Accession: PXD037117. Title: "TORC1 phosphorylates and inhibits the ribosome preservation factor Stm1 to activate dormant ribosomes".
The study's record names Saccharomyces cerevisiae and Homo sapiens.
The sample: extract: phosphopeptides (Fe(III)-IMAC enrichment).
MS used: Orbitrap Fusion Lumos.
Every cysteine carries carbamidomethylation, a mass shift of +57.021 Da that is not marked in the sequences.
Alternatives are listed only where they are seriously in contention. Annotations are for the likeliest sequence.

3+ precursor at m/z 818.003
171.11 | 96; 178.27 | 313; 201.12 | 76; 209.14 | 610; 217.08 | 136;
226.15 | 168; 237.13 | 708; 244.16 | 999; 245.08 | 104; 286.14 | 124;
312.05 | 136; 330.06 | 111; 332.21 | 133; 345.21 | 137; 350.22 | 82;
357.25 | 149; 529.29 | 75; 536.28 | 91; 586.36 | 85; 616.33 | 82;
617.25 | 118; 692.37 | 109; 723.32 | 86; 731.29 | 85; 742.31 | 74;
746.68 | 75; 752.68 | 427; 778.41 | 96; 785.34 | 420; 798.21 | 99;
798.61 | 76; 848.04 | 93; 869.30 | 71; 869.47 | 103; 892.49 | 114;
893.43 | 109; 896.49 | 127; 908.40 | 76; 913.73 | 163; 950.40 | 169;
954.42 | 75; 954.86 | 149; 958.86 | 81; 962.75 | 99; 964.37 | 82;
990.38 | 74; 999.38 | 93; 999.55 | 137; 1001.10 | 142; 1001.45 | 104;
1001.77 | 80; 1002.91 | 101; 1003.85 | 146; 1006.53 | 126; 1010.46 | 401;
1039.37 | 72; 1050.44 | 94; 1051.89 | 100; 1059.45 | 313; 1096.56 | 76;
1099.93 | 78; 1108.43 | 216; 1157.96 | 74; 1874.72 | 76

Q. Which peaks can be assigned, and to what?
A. 244.16 is y2, 357.25 is y3, 586.36 is y6, 958.86 is y16++, 1051.89 is y18++, 1108.43 is y19++, 1157.96 is y20++, 237.13 is b2, 350.22 is b3, 536.28 is b5, 778.41 is b7, 893.43 is b8, 869.30 is b14++, 226.15 is y2-H2O, 731.29 is y13-H3PO4++, 1002.91 is y18-H3PO4++, 1059.45 is y19-H3PO4++, 1099.93 is y19-NH3++, 332.21 is b3-H2O, 1003.85 is b17-H2O++, 999.38 is b18-H3PO4++, 1039.37 is b18-H2O++, 209.14 is a2, 785.34 is precursor-H3PO4+++, 217.08 is int. ED-CO, 245.08 is int. ED

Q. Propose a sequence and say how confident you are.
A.
#1 HVIADLEDHES(ph)S(ph)DEEGTALPK - 98%